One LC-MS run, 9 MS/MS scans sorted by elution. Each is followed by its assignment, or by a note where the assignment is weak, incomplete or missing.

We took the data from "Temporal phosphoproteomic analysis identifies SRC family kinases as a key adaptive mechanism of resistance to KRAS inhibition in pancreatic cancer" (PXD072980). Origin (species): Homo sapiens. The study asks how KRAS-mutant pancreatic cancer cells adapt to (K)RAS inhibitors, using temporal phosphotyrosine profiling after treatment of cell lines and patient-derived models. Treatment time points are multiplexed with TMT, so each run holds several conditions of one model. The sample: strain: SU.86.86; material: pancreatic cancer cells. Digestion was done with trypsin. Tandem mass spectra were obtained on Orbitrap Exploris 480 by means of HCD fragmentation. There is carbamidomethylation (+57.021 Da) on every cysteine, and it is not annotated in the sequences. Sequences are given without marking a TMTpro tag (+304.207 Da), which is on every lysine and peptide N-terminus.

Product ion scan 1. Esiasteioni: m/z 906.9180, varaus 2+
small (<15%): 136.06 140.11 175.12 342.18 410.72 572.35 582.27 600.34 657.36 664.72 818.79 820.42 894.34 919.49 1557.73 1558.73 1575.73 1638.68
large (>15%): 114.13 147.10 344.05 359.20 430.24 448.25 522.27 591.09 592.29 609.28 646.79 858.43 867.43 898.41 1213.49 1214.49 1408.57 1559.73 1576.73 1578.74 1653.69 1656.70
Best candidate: TGHGYVY[+79.9663]EYPSR (highly likely, 95%)
Theoretical neutral mass: 1811.8205 Da
Mass error: +0.5 ppm
Bond coverage: 7 of 11
Protein: Enhancer of filamentation 1 (NEDD9, Q14511)
Position in protein: 160-171
Organism: Homo sapiens
Measured neutral mass: 1811.821 Da
Peaks accounted for: y1 at 175.12 | y3-NH3 at 342.18 | y3 at 359.20 | y4 at 522.27 | a3 at 572.35 | b3 at 600.34 | b4 at 657.36 | b5 at 820.42 | y6 at 894.34 | b6 at 919.49 | y9 at 1213.49 | y9 M+1 at 1214.49

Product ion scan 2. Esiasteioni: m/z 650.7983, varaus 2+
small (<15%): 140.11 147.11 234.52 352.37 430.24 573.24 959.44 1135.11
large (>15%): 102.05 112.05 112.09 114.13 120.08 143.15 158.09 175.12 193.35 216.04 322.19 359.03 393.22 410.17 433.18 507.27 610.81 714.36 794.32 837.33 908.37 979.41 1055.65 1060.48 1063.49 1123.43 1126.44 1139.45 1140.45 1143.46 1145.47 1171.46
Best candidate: SDSY[+79.9663]AAFR (almost certain, 99%)
Theoretical neutral mass: 1299.5821 Da
Mass error: -0.1 ppm
Bond coverage: 5 of 7
Protein: Protein Shroom3 (SHROOM3, Q8TF72)
Position in protein: 389-396
Organism: Homo sapiens
Measured neutral mass: 1299.582 Da
Peaks accounted for: imm(R-NH3) at 112.09 | imm(F) at 120.08 | y1-NH3 at 158.09 | y1 at 175.12 | imm(Y(ph)) at 216.04 | y2 at 322.19 | y3 at 393.22 | b2 at 507.27 | y6 at 794.32 | b4 at 837.33 | b5 at 908.37 | b6 at 979.41

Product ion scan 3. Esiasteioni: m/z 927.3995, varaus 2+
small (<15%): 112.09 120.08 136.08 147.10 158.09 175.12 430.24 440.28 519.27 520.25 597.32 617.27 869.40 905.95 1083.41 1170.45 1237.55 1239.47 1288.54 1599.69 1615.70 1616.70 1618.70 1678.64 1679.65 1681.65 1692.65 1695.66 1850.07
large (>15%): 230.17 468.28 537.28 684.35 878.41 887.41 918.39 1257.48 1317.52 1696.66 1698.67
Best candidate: YESSSY[+79.9663]TDQFSR (almost certain, 98%)
Theoretical neutral mass: 1852.7841 Da
Mass error: +0.2 ppm
Bond coverage: 6 of 11
Protein: Tight junction protein 1 (TJP1, Q07157)
Position in protein: 1061-1072
Organism: Homo sapiens
Measured neutral mass: 1852.784 Da
Peaks accounted for: imm(R-NH3) at 112.09 | imm(F) at 120.08 | imm(Y) at 136.08 | y1-NH3 at 158.09 | y1 at 175.12 | a1 at 440.28 | b1 at 468.28 | y4-H2O at 519.27 | y4-NH3 at 520.25 | y4 at 537.28 | b2 at 597.32 | b3 at 684.35 | precursor-H3PO4(2+) at 878.41 | precursor-H2O(2+) at 918.39 | y8 at 1083.41 | y9 at 1170.45 | y10-H2O at 1239.47 | y10 at 1257.48 | b8 at 1317.52

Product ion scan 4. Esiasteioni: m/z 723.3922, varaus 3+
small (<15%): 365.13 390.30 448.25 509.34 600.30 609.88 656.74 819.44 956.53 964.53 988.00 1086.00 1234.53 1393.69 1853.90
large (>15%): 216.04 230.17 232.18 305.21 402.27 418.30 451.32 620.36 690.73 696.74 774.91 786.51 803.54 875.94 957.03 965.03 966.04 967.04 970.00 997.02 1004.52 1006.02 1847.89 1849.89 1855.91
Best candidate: LSDSY[+79.9663]SNTLPVRK (almost certain, 98%)
Theoretical neutral mass: 2167.1535 Da
Mass error: +0.6 ppm
Bond coverage: 6 of 12
Protein: BAR/IMD domain-containing adapter protein 2 (BAIAP2, Q9UQB8)
Position in protein: 333-345
Organism: Homo sapiens
Measured neutral mass: 2167.155 Da
Peaks accounted for: imm(Y(ph)) at 216.04 | whole tag at 305.21 | a1 at 390.30 | y4(2+) at 402.27 | b1 at 418.30 | y1 at 451.32 | y6(2+) at 509.34 | y8(2+) at 609.88 | b3 at 620.36 | precursor-H3PO4(3+) at 690.73 | y10(2+) at 774.91 | y4-NH3 at 786.51 | y4 at 803.54 | y12(2+) at 875.94 | b8-H2O at 1234.53

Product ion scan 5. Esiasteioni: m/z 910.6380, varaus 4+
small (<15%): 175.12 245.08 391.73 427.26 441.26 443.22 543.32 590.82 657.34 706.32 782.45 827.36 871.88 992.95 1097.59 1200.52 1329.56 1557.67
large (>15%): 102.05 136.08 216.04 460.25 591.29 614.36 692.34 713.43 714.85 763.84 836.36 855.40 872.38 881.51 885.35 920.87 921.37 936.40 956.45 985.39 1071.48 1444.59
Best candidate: THAVS[+79.9663]VSETDDY[+79.9663]AEIIDEEDTYTMPSTR (almost certain, 98%)
Theoretical neutral mass: 3638.5221 Da
Mass error: +0.2 ppm
Bond coverage: 19 of 27
Protein: Focal adhesion kinase 1 (PTK2, Q05397)
Position in protein: 386-413
Organism: Homo sapiens
Measured neutral mass: 3638.523 Da
Peaks accounted for: imm(E) at 102.05 | imm(Y) at 136.08 | y1 at 175.12 | imm(Y(ph)) at 216.04 | int DE at 245.08 | b5-H3PO4(2+) at 391.73 | b6-H3PO4(2+) at 441.26 | y4-NH3 at 443.22 | y4 at 460.25 | b2 at 543.32 | y5 at 591.29 | b3 at 614.36 | b10-H3PO4(2+) at 657.34 | y6 at 692.34 | b10(2+) at 706.32 | b4 at 713.43 | b11-H3PO4(2+) at 714.85 | b11(2+) at 763.84 | b5-H3PO4 at 782.45 | b12-H3PO4(2+) at 836.36 | y7 at 855.40 | b13-H3PO4(2+) at 871.88 | b13-H3PO4(2+) M+1 at 872.38 | b6-H3PO4 at 881.51 | b12(2+) at 885.35 | b13(2+) at 920.87 | b13(2+) M+1 at 921.37 | b14-H3PO4(2+) at 936.40 | y8 at 956.45 | b14(2+) at 985.39 | b15-H3PO4(2+) at 992.95 | y9 at 1071.48 | b8-H3PO4 at 1097.59 | y10 at 1200.52 | y11 at 1329.56 | y12 at 1444.59 | y13 at 1557.67

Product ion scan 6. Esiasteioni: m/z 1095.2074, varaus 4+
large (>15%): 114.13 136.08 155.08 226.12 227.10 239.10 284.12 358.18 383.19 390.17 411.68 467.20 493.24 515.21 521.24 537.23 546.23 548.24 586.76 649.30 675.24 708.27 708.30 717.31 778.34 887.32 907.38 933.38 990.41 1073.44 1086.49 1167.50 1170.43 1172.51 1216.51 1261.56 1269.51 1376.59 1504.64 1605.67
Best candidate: Y[+79.9663]CPQGTVADGAPSGTGDCPDPGEVPEYPPYYQEEAGY (highly likely, 90%)
Theoretical neutral mass: 4376.8040 Da
Mass error: -0.8 ppm
Bond coverage: 10 of 36
Protein: Calponin-2 (CNN2, Q99439)
Position in protein: 273-309
Organism: Homo sapiens
Measured neutral mass: 4376.800 Da
Peaks accounted for: imm(Y) at 136.08 | int PG at 155.08 | int PQ at 226.12 | int PE at 227.10 | y2 at 239.10 | int PGE at 284.12 | int YPP at 358.18 | int PGEV at 383.19 | int PEY at 390.17 | int PSGTGD at 515.21 | int YPPY at 521.24 | b1 at 548.24 | int PPYYQ at 649.30 | b2 at 708.27 | int PPYYQE at 778.34 | b4 at 933.38 | b5 at 990.41 | b6-H2O at 1073.44 | b7-H2O at 1172.51 | y10 at 1216.51 | b8 at 1261.56 | b9 at 1376.59 | b11 at 1504.64 | y13 at 1605.67

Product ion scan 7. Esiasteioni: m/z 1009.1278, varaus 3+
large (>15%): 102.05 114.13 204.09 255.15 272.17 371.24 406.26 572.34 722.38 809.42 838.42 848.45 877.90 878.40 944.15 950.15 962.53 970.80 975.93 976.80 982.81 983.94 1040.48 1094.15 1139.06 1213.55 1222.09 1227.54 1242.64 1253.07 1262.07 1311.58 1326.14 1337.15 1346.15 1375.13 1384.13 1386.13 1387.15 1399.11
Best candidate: TPS[+79.9663]FELPDASERPPTY[+79.9663]CELVPR (highly likely, 85%)
Theoretical neutral mass: 3024.3666 Da
Mass error: -1.7 ppm
Bond coverage: 7 of 21
Protein: SH2 domain-containing protein 3A (SH2D3A, Q9BRG2)
Position in protein: 216-237
Organism: Homo sapiens
Measured neutral mass: 3024.362 Da
Peaks accounted for: imm(E) at 102.05 | y2-NH3 at 255.15 | y2 at 272.17 | y3 at 371.24 | b1 at 406.26 | b3-H3PO4 at 572.34 | b5-H3PO4 at 848.45 | y14(2+) at 877.90 | y14(2+) M+1 at 878.40 | y16(2+) at 983.94 | y17(2+) at 1040.48 | y10 at 1311.58

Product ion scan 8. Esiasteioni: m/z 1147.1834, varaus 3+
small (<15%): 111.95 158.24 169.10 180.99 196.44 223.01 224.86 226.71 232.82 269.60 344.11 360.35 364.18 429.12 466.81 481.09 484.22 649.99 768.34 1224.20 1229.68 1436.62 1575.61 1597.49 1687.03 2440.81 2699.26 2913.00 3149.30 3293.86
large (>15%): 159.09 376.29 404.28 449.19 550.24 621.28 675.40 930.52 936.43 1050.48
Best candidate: VPSSPSAWLNSEANY[+79.9663]CELNPAFATGCGR (more likely than not, 75%); else VPSSPSAWLNS[+79.9663]EANYCELNPAFATGCGR (less likely, 10%)
These differ only in where the modification sits.
Protein: Breast cancer anti-estrogen resistance protein 3 (BCAR3, O75815)
Position in protein: 415-442
Organism: Homo sapiens
Measured neutral mass: 3438.528 Da
Peaks accounted for, taking the likeliest candidate: imm(W) at 159.09 | int PA at 169.10 | a1 at 376.29 | b1 at 404.28 | int ANY[+79.9663] at 429.12 | y4 at 449.19 | y5 at 550.24 | y6 at 621.28 | b4 at 675.40 | y7 at 768.34 | b7 at 930.52 | y9 at 936.43 | y10 at 1050.48 | b9 at 1229.68

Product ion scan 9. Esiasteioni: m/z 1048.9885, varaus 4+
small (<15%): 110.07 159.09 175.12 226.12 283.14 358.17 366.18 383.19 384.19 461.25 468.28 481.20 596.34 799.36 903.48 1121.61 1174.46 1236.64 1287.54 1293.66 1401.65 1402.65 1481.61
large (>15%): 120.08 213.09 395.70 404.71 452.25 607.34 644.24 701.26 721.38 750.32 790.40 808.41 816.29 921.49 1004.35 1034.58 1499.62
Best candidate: SSQNSLLSDGFGSNVGEDPQGTLVPDLGLGMDGPY[+79.9663]ER (highly likely, 90%)
Theoretical neutral mass: 4191.9269 Da
Mass error: -0.5 ppm
Bond coverage: 16 of 36
Protein: Tensin-3 (TNS3, Q68CZ2)
Position in protein: 515-551
Organism: Homo sapiens
Measured neutral mass: 4191.925 Da
Peaks accounted for: imm(F) at 120.08 | y1 at 175.12 | int DP at 213.09 | int PQ at 226.12 | int PQG at 283.14 | int GSNV at 358.17 | int PDLG at 383.19 | int PQGT at 384.19 | int PQGTLV at 596.34 | b3 at 607.34 | y4 at 644.24 | y5 at 701.26 | b4 at 721.38 | y13(2+) at 750.32 | b5-H2O at 790.40 | b5 at 808.41 | y6 at 816.29 | b6-H2O at 903.48 | b6 at 921.49 | y8 at 1004.35 | b7 at 1034.58 | b8 at 1121.61 | y10 at 1174.46 | b9 at 1236.64 | y11 at 1287.54 | b10 at 1293.66 | y13-H2O at 1481.61 | y13 at 1499.62